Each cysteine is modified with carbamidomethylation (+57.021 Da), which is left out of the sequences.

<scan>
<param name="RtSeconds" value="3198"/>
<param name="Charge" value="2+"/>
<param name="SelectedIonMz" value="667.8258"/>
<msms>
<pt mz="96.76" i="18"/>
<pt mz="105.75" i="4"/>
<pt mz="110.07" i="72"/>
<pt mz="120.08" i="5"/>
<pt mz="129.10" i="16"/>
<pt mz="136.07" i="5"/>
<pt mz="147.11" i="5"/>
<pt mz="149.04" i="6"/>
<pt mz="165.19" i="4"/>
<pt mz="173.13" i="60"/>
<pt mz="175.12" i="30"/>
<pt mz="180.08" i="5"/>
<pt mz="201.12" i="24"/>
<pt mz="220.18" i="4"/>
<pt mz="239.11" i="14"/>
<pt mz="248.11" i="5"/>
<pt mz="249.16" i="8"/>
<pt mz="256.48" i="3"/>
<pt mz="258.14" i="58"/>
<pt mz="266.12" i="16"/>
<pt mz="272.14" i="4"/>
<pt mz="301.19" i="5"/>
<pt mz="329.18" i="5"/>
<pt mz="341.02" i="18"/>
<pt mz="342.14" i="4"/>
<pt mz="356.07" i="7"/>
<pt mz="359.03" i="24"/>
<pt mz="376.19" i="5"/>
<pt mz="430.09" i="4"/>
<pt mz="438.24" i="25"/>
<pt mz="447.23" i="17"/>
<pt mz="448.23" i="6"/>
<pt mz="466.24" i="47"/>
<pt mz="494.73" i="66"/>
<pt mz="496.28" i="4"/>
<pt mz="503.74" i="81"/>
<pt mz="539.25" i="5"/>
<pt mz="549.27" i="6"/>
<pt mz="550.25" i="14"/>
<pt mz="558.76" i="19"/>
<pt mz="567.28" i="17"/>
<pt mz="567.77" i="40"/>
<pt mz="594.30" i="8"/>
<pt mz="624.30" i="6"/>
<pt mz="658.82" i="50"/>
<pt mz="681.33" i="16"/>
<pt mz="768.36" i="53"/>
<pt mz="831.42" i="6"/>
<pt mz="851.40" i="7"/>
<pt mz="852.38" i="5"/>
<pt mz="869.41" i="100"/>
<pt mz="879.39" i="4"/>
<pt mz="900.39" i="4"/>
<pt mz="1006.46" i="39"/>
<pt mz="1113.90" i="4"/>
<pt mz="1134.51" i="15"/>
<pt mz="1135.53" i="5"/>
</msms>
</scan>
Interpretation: SLGAHTSSFASNR (prob. 99%)
Modified residues: none
Formula: C55H87N19O20
Calculated mass: 1333.6375 Da
Cleavages seen: 10 of 12
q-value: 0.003
From protein: Lipase domain-containing protein (TRIADDRAFT_57870, B3S1S7)
Location: 144-156
Termini: one end was not made by the enzyme
Peak identities: {"110.07": "immonium H", "120.08": "immonium F", "173.13": "a2", "175.12": "y1", "201.12": "b2", "239.11": "int. HT", "258.14": "b3", "266.12": "int. GAH", "272.14": "y2-NH3", "301.19": "a4", "329.18": "b4", "376.19": "y3", "438.24": "a5", "447.23": "y4", "448.23": "b5-H2O", "466.24": "b5", "494.73": "y9-H2O²⁺", "503.74": "y9²⁺", "539.25": "y10²⁺", "549.27": "b6-H2O", "558.76": "y11-H2O²⁺", "567.28": "b6", "567.77": "y11²⁺", "594.30": "y5", "658.82": "precursor-H2O²⁺", "681.33": "y6", "768.36": "y7", "851.40": "y8-H2O", "852.38": "y8-NH3", "869.41": "y8", "1006.46": "y9"}

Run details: Sample from Trichoplax sp. H2. The sample: material: whole animals. Digestion of the proteins employed trypsin. Instrument and fragmentation method: Q Exactive, HCD.